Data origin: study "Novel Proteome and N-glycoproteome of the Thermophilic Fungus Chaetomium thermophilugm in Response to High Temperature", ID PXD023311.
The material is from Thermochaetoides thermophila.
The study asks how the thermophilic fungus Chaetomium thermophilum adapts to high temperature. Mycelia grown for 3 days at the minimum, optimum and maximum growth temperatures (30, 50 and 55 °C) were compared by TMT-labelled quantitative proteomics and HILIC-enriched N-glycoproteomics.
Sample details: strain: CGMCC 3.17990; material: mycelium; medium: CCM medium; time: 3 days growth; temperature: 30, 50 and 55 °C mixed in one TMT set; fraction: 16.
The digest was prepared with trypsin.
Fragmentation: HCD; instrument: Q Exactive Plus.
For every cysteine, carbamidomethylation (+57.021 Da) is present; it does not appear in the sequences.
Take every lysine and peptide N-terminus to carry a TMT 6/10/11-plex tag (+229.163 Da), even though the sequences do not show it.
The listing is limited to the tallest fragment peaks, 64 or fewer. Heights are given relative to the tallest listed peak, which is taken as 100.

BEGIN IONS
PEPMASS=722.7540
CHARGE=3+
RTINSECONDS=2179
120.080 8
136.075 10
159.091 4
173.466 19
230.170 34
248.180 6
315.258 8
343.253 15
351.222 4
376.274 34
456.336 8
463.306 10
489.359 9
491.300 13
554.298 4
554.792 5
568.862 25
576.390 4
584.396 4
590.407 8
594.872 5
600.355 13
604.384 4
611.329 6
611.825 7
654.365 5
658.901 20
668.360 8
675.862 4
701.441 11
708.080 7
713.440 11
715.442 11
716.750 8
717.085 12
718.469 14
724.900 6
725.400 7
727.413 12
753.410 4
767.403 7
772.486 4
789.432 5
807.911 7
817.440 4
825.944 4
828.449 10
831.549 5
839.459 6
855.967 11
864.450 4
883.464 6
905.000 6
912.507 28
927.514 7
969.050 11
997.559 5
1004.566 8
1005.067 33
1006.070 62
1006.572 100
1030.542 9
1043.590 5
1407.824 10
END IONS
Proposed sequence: unassigned